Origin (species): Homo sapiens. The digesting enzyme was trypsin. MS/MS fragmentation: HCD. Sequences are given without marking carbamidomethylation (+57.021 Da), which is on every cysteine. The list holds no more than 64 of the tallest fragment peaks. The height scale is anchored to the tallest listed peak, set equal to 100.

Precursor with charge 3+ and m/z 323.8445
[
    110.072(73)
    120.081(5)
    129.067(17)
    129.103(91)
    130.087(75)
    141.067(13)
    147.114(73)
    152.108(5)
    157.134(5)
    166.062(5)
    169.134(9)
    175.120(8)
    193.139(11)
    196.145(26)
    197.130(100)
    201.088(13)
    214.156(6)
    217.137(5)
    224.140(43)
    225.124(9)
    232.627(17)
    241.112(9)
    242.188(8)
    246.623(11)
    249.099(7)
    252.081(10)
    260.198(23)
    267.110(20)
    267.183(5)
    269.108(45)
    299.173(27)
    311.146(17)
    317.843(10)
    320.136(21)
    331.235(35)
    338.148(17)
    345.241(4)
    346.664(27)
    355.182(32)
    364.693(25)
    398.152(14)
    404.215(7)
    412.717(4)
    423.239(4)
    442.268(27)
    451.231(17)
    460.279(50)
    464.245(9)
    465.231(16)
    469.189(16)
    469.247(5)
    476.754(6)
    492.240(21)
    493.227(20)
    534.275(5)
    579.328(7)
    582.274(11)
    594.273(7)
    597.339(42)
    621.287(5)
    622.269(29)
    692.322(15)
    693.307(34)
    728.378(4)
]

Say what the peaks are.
{"147.114": "y1 +K", "260.198": "y2 +L", "331.235": "y3 +A", "460.279": "y4 +E", "597.339": "y5 +H", "299.173": "y5 2+", "728.378": "y6 +M", "364.693": "y6 2+", "129.103": "y1-H2O", "130.087": "y1-NH3", "242.188": "y2-H2O", "442.268": "y4-H2O", "579.328": "y5-H2O", "224.140": "b2-H2O", "225.124": "b2-NH3", "355.182": "b3-H2O", "492.240": "b4-H2O", "493.227": "b4-NH3", "246.623": "b4-H2O 2+", "621.287": "b5-H2O", "622.269": "b5-NH3", "311.146": "b5-H2O 2+", "692.322": "b6-H2O", "693.307": "b6-NH3", "346.664": "b6-H2O 2+", "214.156": "a2", "317.843": "precursor-H2O 3+", "201.088": "EA internal", "241.112": "MH-CO internal", "249.099": "HE-H2O internal", "267.110": "HE internal", "269.108": "MH internal", "320.136": "HEA-H2O internal", "338.148": "HEA internal", "398.152": "MHE internal", "451.231": "HEAL internal", "469.189": "MHEA internal", "110.072": "imm(H)"}

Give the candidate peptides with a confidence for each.
QLMHEALK
Assignment confidence: 0.99